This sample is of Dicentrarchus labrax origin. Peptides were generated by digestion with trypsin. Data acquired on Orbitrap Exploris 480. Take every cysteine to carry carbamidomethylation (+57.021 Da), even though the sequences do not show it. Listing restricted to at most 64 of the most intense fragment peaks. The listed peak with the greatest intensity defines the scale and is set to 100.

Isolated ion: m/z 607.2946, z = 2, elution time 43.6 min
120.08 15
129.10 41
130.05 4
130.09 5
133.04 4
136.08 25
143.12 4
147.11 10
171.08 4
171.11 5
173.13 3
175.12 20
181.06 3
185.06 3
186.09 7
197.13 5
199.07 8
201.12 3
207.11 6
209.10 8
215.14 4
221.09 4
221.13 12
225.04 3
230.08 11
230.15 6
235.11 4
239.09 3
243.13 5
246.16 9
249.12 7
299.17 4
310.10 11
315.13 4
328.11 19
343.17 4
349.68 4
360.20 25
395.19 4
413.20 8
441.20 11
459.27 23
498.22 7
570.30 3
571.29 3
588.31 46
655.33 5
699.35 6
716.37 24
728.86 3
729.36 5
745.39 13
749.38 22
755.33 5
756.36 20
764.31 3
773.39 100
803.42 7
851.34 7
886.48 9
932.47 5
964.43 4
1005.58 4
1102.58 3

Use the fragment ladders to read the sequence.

Converting the precursor at m/z 607.2946 (2+) to neutral mass gives 1212.575 Da.

We read the y series from the C-terminus, starting from water plus a proton (19.018):
y1 175.12: +156.10 = R
y2 246.16: +71.04 = A
y3 360.20: +114.04 = N
y4 459.27: +99.07 = V
y5 588.31: +129.04 = E
y6 716.37: +128.06 = Q
y7 773.39: +57.02 = G
y8 886.48: +113.09 = L/I
Interval from the last y ion to the full peptide (MH+): 327.10 = residues left unassigned

In the b series, reading runs from the N-terminus and begins at a proton (1.007):
b? 199.07: +198.06 = residues left unassigned
b? 328.11: +129.04 = E
b? 441.20: +113.09 = L/I
b? 498.22: +57.02 = G

From these steps alone: [gap 198.06]ELGQEVNAR. Any L could be I.

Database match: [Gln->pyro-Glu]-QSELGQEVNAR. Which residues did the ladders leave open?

[Gln->pyro-Glu]-QS accounts for the 198.06 gap (calc. 198.064).
Calculated mass 1212.573 Da; observed 1212.575 Da.

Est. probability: 99%
Ion assignments: y7 (773.39); y5 (588.31); y3 (360.20); y6 (716.37); y4 (459.27); y1 (175.12); y7-17 (756.36); b3 (328.11); b3-18 (310.10); b4 (441.20); y8 (886.48); y2 (246.16); b2 (199.07); a4 (413.20); b5 (498.22); int GQ (186.09); y6-17 (699.35); int EL (243.13); int LG (171.11); int EL-28 (215.14); y6-18^2 (349.68); int GQE (315.13); y3-17 (343.17); int LG-28 (143.12); a2 (171.08); int LGQ (299.17); y5-18 (570.30); y5-17 (571.29); b2-18 (181.06)